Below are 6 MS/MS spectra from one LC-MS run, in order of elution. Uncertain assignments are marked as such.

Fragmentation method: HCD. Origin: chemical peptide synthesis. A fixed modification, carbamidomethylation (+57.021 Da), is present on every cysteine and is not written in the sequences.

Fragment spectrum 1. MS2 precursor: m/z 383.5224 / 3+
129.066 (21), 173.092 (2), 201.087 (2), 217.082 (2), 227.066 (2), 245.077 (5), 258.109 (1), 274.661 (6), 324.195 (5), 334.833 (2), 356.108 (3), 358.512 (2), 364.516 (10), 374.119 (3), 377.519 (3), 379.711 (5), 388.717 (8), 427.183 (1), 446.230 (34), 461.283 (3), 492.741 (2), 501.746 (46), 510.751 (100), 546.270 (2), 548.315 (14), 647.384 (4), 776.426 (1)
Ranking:
1. GAEDEVSSRAK | confident, 99%
Assignments: 129.066 (b2); 173.092 (int AE-CO); 201.087 (int AE); 217.082 (int ED-CO); 227.066 (int ED-H2O); 245.077 (int ED); 258.109 (b3); 274.661 (y5²⁺); 324.195 (y6²⁺); 356.108 (int EDE-H2O); 364.516 (y10³⁺); 374.119 (int EDE); 377.519 (precursor-H2O³⁺); 379.711 (y7-H2O²⁺); 388.717 (y7²⁺); 446.230 (y8²⁺); 461.283 (y4); 501.746 (y9-H2O²⁺); 510.751 (y9²⁺); 546.270 (y10²⁺); 548.315 (y5); 647.384 (y6); 776.426 (y7)

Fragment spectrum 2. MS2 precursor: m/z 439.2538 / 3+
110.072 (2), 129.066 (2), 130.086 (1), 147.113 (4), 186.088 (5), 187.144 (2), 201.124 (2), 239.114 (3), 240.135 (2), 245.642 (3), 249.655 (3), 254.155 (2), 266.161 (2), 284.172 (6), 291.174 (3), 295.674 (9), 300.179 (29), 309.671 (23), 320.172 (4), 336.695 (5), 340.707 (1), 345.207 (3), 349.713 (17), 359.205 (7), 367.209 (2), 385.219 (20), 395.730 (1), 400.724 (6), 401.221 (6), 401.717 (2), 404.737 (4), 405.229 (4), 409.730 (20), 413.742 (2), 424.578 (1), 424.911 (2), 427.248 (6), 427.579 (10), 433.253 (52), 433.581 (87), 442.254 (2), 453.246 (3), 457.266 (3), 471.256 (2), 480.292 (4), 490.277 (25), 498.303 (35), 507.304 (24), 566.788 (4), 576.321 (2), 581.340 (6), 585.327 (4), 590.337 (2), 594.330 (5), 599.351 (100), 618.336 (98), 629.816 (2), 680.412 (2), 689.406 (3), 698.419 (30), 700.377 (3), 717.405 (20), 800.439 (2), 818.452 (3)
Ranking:
1. RYLGQVTLTHK | confident, 99%
Assignments: 110.072 (immonium H); 130.086 (y1-NH3); 147.113 (y1); 186.088 (int GQ); 201.124 (int VT); 239.114 (int TH); 245.642 (b4²⁺); 249.655 (y4²⁺); 266.161 (y2-H2O); 284.172 (y2); 291.174 (y5-H2O²⁺); 300.179 (y5²⁺); 309.671 (b5²⁺); 320.172 (b2); 340.707 (y6-H2O²⁺); 349.713 (y6²⁺); 359.205 (b6²⁺); 367.209 (y3-H2O); 385.219 (y3); 400.724 (b7-H2O²⁺); 401.221 (b7-NH3²⁺); 404.737 (y7-H2O²⁺); 405.229 (y7-NH3²⁺); 409.730 (b7²⁺); 413.742 (y7²⁺); 433.253 (b3); 433.581 (precursor-NH3³⁺); 442.254 (y8²⁺); 453.246 (int TLTH); 457.266 (b8-H2O²⁺); 480.292 (y4-H2O); 490.277 (b4); 498.303 (y4); 576.321 (b10-H2O²⁺); 581.340 (y5-H2O); 585.327 (b10²⁺); 590.337 (a5); 599.351 (y5); 618.336 (b5); 680.412 (y6-H2O); 689.406 (a6); 698.419 (y6); 700.377 (b6-NH3); 717.405 (b6); 800.439 (b7-H2O); 818.452 (b7)

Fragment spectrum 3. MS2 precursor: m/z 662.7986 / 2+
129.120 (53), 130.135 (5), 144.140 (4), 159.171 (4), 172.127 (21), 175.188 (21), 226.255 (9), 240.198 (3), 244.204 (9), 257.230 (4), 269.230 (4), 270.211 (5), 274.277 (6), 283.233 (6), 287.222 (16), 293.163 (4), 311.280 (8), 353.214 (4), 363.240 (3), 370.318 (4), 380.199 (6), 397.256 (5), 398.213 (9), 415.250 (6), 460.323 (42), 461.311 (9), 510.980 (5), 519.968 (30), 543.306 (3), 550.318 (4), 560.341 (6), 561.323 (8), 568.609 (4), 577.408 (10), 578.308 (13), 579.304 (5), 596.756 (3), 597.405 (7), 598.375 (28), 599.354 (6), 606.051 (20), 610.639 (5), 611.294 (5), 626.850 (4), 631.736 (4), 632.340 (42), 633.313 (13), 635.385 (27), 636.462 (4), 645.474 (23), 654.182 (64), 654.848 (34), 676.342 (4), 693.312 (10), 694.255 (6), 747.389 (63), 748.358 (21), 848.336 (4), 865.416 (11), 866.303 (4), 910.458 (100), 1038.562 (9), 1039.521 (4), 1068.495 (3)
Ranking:
1. NGDKYDGDWVR | possible, 60%
2. anything else | possible, 40%
Assignments: none

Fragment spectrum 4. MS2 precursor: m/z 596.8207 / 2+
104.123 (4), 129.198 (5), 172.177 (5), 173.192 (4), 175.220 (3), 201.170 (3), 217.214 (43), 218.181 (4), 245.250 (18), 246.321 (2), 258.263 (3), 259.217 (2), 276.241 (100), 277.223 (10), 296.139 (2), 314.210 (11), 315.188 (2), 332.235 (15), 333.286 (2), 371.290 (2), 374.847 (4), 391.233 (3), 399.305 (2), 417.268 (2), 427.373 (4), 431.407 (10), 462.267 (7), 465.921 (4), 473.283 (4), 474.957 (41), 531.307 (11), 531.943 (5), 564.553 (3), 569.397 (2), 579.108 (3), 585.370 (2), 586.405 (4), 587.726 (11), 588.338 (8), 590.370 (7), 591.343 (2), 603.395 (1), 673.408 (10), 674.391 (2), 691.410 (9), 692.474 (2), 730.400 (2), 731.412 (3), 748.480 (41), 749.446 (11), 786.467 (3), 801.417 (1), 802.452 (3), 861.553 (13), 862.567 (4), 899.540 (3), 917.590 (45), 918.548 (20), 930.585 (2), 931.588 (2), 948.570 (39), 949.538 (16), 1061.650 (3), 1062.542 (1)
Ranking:
1. MLSLGTKADTR | probable, 90%
Assignments: 531.307 (y10²⁺); 731.412 (b7); 802.452 (b8)

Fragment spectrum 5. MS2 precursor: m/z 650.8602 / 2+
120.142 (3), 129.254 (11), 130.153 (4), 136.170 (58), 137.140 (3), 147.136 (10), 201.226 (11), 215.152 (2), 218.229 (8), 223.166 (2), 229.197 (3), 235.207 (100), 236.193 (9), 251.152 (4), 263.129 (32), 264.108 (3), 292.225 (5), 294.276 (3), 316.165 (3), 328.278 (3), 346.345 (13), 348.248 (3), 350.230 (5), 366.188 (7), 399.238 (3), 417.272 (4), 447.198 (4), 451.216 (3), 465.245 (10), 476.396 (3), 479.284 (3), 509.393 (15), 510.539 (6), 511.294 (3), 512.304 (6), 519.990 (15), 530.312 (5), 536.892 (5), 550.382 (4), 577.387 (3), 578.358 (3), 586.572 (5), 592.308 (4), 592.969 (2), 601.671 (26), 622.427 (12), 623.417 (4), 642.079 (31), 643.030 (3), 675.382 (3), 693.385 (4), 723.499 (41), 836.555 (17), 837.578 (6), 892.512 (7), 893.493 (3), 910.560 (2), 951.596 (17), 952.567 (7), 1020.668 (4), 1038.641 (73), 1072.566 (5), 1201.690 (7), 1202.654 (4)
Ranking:
1. VYSDITLYKAK | possible, 60%
2. anything else | possible, 40%
Assignments: none

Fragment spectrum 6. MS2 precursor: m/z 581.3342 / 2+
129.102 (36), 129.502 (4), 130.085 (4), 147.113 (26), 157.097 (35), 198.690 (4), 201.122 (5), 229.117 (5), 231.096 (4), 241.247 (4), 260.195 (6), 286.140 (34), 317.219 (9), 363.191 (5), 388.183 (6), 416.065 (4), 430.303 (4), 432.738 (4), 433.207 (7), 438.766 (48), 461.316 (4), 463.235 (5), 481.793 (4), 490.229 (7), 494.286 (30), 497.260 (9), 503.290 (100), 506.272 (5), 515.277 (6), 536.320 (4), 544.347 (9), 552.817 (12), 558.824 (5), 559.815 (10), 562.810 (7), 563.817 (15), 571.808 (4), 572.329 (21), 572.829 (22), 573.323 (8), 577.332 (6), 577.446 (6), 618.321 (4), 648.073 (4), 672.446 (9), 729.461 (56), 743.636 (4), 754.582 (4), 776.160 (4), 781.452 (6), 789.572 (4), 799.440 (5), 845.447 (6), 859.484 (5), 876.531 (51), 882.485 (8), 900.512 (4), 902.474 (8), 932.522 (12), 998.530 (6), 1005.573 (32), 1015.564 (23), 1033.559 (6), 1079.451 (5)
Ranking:
1. GVEFGKNLGLK | confident, 99%
Assignments: 129.102 (a2); 130.085 (y1-NH3); 147.113 (y1); 157.097 (b2); 201.122 (int VE-CO); 229.117 (int VE); 260.195 (y2); 286.140 (b3); 317.219 (y3); 430.303 (y4); 433.207 (b4); 438.766 (y8²⁺); 490.229 (b5); 494.286 (y9-H2O²⁺); 503.290 (y9²⁺); 544.347 (y5); 552.817 (y10²⁺); 572.329 (precursor-H2O²⁺); 572.829 (precursor-NH3²⁺); 618.321 (b6); 672.446 (y6); 729.461 (y7); 845.447 (b8); 876.531 (y8); 902.474 (b9); 998.530 (b10-NH3); 1005.573 (y9); 1015.564 (b10)